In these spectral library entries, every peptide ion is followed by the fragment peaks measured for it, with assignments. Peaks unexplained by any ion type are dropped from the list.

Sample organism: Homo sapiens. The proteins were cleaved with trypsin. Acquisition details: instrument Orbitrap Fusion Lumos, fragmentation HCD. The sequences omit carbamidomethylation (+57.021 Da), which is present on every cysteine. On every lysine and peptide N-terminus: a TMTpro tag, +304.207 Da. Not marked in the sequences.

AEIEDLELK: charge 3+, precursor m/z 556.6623
227.0658	7	int. ED-H2O
243.1334	8	int. EI
245.0765	10	int. ED
305.2141	10	cleaved tag
358.1602	8	int. IED
376.2513	10	b1
451.3198	89	y1
505.2939	42	b2
564.4039	59	y2
618.3782	36	b3
693.4461	15	y3
747.4205	14	b4
862.4473	100	b5
975.5314	8	b6
Estimated confidence: very strong, 99%

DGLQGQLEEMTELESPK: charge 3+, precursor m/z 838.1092
213.0865	8	int. TE-H2O
215.1387	9	int. LE-CO
231.0970	9	int. TE
243.1336	17	int. LE
259.0919	10	int. EE
274.6894	8	y2++
305.2144	8	cleaved tag
372.1759	7	int. LEE
451.3198	38	y1
548.3725	100	y2
590.3470	28	b3
635.4044	42	y3
718.4050	37	b4
746.4352	9	y4-H2O
764.4465	26	y4
775.4262	12	b5
877.5316	10	y5
903.4852	56	b6
1016.5681	28	b7
1145.6111	19	b8
1146.6129	21	b8 isotope
1274.6530	20	b9
1275.6573	21	b9 isotope
Estimated confidence: very strong, 99%

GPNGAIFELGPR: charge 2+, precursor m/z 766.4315
120.0805	15	imm(F)
175.1185	15	y1
255.1446	23	y2-NH3
305.2138	30	cleaved tag
312.1659	42	y3-NH3
329.1925	21	y3
362.2352	57	b1
425.2496	18	y4-NH3
442.2763	100	y4
701.3898	66	b5
718.3880	16	y6
757.9178	33	precursor-NH3++
814.4733	51	b6
959.5281	31	y9
961.5415	24	b7
1090.5836	54	b8
1170.6246	99	y11
1203.6658	21	b9
Estimated confidence: very strong, 99%

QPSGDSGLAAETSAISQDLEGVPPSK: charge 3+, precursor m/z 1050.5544
318.2063	7	y3++
331.1248	4	int. SQD
366.7326	24	y4++
433.2733	19	b1
451.3205	7	y1
538.3524	7	y2
635.4049	16	y3
732.4579	100	y4
789.4059	5	b5
888.5484	4	y6
933.4587	4	b7
1046.5433	9	b8
1117.5800	14	b9
1188.6168	10	b10
1317.6595	10	b11
1418.7059	5	b12
1505.7379	3	b13
1558.7631	3	b14-H2O
1576.7751	6	b14
1689.8585	9	b15
Estimated confidence: very strong, 99%

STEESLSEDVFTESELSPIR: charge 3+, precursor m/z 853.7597
120.0809	18	imm(F)
175.1188	22	y1
199.0712	13	int. ES-H2O
217.0817	22	int. ES
332.1088	55	int. SED
368.2292	16	y3-NH3
385.2557	65	y3
472.2877	79	y4
585.3717	35	y5
622.3372	39	b3
714.4141	22	y6
751.3797	65	b4
801.4460	58	y7
820.4011	69	b5-H2O
838.4118	90	b5
930.4888	43	y8
933.4847	20	b6-H2O
951.4953	71	b6
1020.5175	13	b7-H2O
1031.5356	77	y9
1038.5275	21	b7
1178.6039	100	y10
1277.6736	14	y11
1278.6750	17	y11 isotope
1282.5964	69	b9
1381.6649	21	b10
1392.6986	18	y12
1393.7028	20	y12 isotope
Estimated confidence: very strong, 99%